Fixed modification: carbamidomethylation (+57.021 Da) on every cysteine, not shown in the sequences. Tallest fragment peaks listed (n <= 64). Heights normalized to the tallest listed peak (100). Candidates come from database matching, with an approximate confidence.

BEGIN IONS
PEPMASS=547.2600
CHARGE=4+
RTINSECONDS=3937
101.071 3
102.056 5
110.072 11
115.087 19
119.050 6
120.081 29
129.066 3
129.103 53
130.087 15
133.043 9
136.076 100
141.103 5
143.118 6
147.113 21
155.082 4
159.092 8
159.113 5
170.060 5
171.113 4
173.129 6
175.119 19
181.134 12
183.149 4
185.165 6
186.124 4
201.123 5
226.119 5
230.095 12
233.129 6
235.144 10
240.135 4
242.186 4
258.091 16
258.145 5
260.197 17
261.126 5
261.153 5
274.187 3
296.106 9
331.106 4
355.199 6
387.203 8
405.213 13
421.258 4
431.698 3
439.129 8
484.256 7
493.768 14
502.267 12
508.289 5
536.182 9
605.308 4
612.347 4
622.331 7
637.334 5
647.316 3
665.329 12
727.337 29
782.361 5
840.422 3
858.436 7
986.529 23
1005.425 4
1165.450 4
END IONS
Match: KEFPYPCYDPATREGDLK
Match confidence: 90%
Also possible: none in contention
Formula: C98H144N24O31S
Calculated mass: 2185.0150 Da
Precursor error: -1.9 ppm
Intensity explained: 60%
Backbone bonds with an ion: 7 of 17
Protein match: Granzyme A (GZMA, P12544)
Residues: 99-116
Species: Homo sapiens
Fragment ions:
mz,ion
147.11,y1
260.20,y2
986.53,y9
493.77,y9++
258.15,b2
405.21,b3
502.27,b4
665.33,b5
129.10,y1-H2O
130.09,y1-NH3
242.19,y2-H2O
240.14,b2-H2O
387.20,b3-H2O
484.26,b4-H2O
647.32,b5-H2O
637.33,a5
230.10,internal PC-CO
258.09,internal PC
439.13,internal CYD
536.18,internal PCYD
102.06,imm(E)
120.08,imm(F)
133.04,imm(C(cam))
136.08,imm(Y)

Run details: Sample from Homo sapiens. Conditions of this sample: material: peripheral blood mononuclear cells; treatment: inflammatory stimulation; extract: nuclear proteins; method: Q Exactive LC-MS/MS. Proteolysis: trypsin. The peptide ions were fragmented by HCD.